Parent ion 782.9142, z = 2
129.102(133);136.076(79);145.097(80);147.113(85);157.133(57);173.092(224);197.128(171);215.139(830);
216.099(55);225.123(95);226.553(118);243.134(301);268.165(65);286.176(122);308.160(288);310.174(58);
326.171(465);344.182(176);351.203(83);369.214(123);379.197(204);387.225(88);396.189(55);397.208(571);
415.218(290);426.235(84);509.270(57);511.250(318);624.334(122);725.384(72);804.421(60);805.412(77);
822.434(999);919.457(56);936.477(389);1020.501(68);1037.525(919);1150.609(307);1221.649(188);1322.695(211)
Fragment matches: 129.102 = y1-H2O; 136.076 = imm(Y); 145.097 = TA-CO internal; 147.113 = y1; 173.092 = TA internal; 215.139 = a2; 216.099 = TN internal; 225.123 = b2-H2O; 243.134 = b2; 268.165 = ITA-H2O internal; 286.176 = ITA internal; 310.174 = y2; 326.171 = b3-H2O; 344.182 = b3; 379.197 = y3-H2O; 387.225 = a4; 397.208 = y3; 415.218 = b4; 426.235 = ITNP internal; 511.250 = y4; 624.334 = y5; 725.384 = y6; 804.421 = y7-H2O; 805.412 = y7-NH3; 822.434 = y7; 919.457 = y8-NH3; 936.477 = y8; 1020.501 = y9-NH3; 1037.525 = y9; 1150.609 = y10; 1221.649 = y11; 1322.695 = y12
Best match: EITAITNPTINSYK (high)
Elemental formula: C69H113N17O24
Calculated monoisotopic mass: 1563.8144 Da
Mass error: -0.4 ppm
Explained intensity: 89%
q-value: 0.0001
Protein's organism: Fervidobacterium pennivorans
Stretches of unproven order: E1-I2

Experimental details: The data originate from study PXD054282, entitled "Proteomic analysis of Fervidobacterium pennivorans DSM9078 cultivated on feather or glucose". The sample was obtained from Fervidobacterium pennivorans DSM 9078. The study asks which enzymes the thermophilic anaerobe Fervidobacterium pennivorans DSM 9078 uses to degrade chicken feather keratin. Cells were grown with feather or glucose as the sole carbon source, and both the cellular proteome and the exoproteome were analysed by label-free shotgun proteomics. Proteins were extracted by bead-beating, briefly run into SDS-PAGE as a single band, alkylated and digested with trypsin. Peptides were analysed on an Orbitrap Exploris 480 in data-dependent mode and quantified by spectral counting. Conditions of this sample: strain: DSM 9078; genome: CP003260. Peptides were generated by digestion with trypsin. The mass spectrometer was Orbitrap Exploris 480.